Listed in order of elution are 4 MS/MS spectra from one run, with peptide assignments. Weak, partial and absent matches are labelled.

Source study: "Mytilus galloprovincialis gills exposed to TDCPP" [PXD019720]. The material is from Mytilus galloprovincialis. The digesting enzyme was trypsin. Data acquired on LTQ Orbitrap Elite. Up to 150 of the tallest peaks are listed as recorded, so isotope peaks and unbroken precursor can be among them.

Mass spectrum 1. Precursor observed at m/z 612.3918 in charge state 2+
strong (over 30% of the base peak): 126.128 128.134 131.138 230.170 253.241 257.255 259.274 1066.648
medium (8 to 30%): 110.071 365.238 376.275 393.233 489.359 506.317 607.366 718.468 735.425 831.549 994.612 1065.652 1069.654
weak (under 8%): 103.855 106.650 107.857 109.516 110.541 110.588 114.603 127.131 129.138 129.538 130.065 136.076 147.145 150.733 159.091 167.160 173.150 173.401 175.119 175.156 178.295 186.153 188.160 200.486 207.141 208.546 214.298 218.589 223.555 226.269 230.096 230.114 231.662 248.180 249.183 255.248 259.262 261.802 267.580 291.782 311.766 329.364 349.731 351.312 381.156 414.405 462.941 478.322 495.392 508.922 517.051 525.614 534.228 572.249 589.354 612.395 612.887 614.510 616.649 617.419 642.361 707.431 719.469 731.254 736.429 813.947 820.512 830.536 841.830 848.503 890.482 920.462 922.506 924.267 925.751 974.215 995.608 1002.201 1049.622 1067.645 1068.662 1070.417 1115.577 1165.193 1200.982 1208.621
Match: none found

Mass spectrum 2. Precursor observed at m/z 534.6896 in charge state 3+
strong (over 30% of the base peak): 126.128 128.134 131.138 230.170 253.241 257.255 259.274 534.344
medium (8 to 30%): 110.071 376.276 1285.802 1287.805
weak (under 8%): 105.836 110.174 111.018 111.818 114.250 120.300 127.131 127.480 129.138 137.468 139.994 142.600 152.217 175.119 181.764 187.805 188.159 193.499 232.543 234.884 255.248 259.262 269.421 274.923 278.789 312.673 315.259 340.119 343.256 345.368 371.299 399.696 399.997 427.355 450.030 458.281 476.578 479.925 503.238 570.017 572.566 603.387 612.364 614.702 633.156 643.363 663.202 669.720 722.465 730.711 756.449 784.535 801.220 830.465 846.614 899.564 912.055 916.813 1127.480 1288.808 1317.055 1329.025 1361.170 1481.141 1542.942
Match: [+229.1629]-IDNAILK[+229.1629]K[+229.1629] - likely, 65%
Peaks accounted for: reporter at 126.13 | reporter at 127.13 | reporter at 128.13 | reporter at 129.14 | reporter at 131.14 | intact tag at 230.17 | a1 at 315.26 | b1 at 343.26 | y1 at 376.28 | b2 at 458.28 | b4 at 643.36 | b5 at 756.45 | y3 at 846.61

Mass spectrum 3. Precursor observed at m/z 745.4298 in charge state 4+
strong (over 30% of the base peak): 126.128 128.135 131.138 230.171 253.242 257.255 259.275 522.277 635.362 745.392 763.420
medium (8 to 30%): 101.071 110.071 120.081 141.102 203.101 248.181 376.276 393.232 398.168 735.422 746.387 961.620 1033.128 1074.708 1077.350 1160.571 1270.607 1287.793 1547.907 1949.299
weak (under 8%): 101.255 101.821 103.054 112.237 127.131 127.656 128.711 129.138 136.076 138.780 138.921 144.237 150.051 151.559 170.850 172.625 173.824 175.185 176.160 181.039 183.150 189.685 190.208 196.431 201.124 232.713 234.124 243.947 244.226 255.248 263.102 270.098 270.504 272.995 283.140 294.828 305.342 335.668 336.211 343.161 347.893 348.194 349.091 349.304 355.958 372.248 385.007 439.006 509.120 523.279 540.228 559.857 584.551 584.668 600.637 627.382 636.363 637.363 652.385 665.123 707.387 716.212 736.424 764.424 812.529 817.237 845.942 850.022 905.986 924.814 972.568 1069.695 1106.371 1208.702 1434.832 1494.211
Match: [+229.1629]-YEIQPANDINFGSLLINNK[+229.1629]K[+229.1629] - probable, 90%
Calculated mass: 2977.6845 Da
Precursor error: +1.9 ppm
Matched intensity: 46%
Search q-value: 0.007
Peaks accounted for: immonium Q at 101.07 | immonium F at 120.08 | reporter at 126.13 | reporter at 127.13 | reporter at 128.14 | reporter at 129.14 | reporter at 131.14 | immonium Y at 136.08 | intact tag at 230.17 | int PAN at 283.14 | int NDI at 343.16 | y1 at 376.28 | b1 at 393.23 | int PAND at 398.17 | b2 at 522.28 | b2 13C at 523.28 | b3 at 635.36 | b3 13C at 636.36 | b3 13C2 at 637.36 | a4 at 735.42 | a4 13C at 736.42 | b4 at 763.42 | b4 13C at 764.42 | y4 at 961.62 | y5 at 1074.71 | b8 at 1160.57

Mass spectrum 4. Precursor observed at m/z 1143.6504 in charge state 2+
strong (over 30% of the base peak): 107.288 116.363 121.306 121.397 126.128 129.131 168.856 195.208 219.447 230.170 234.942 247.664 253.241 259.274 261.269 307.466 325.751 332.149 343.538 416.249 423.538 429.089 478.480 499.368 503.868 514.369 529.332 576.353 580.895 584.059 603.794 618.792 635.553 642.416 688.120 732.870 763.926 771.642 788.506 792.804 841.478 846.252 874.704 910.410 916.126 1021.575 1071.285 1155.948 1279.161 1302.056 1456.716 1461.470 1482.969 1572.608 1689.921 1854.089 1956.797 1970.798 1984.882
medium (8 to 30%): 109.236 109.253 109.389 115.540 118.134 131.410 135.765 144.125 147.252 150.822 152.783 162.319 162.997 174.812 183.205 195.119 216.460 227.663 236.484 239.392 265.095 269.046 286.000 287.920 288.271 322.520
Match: [+229.1629]-WLLLC[+57.0215]NPGLSDVIAEK[+229.1629] - probable, 90%
Calculated mass: 2285.2859 Da
Precursor error: +0.1 ppm
Matched intensity: 12%
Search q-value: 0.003
Source protein: Alpha-1,4 glucan phosphorylase (MGAL_10B047227, A0A8B6CW94)
Residues: 493-508
Peaks accounted for: reporter at 126.13 | reporter at 129.13 | intact tag at 230.17 | b1 at 416.25 | b2 at 529.33 | y3 at 576.35 | b3 at 642.42 | y5 at 788.51